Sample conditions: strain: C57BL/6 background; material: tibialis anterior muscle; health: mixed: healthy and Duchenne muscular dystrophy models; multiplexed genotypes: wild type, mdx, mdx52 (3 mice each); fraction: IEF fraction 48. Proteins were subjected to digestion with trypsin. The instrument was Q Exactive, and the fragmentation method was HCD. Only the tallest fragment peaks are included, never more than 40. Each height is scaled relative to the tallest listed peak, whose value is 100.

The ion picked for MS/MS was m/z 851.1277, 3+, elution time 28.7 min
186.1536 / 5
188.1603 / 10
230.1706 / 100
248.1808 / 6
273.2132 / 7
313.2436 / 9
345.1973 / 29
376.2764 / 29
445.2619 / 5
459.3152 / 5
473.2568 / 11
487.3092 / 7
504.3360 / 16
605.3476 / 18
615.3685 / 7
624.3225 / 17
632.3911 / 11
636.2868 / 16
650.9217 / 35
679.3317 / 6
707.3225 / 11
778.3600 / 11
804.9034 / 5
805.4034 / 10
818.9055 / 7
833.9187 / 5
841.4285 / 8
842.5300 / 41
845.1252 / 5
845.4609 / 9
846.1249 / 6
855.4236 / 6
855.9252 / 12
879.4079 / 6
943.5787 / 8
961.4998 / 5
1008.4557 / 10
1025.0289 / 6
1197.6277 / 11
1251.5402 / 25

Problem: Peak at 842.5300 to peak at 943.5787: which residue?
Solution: The residue mass of threonine (T) is 101.0477, which matches the gap of 101.0487.

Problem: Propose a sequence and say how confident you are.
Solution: [TMT6plex]-DQM[Dioxidation]AATEQDK[TMT6plex]TPLQQK[TMT6plex]
ID confidence: fairly confident, 90%
Other contenders: n/a

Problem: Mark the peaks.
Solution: y1 +K[TMT6plex] (376.28); y2 +Q (504.34); y3 +Q (632.39); y5 +PL (842.53); y6 +T (943.58); y7^2 +K[TMT6plex] (650.92); b1 +[TMT6plex]-D (345.20); b2 +Q (473.26); b3 +M[Dioxidation] (636.29); b4 +A (707.32); b5 +A (778.36); b6 +T (879.41); b7 +E (1008.46); b9 +QD (1251.54); b10^2 +K[TMT6plex] (804.90); b11^2 +T (855.42); y2-17 (487.31); y3-17 (615.37); a2 (445.26); a4 (679.33); precursor-18^3 (845.13); internal K[TMT6plex]T (459.32); intact tag (230.17); b10^2 iso1 (805.40); precursor-18^3 iso1 (845.46); b11^2 iso1 (855.93)

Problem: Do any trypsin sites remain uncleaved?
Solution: 1, located after K10.

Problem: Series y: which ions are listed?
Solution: y1, y2, y3, y5, y6 and y7.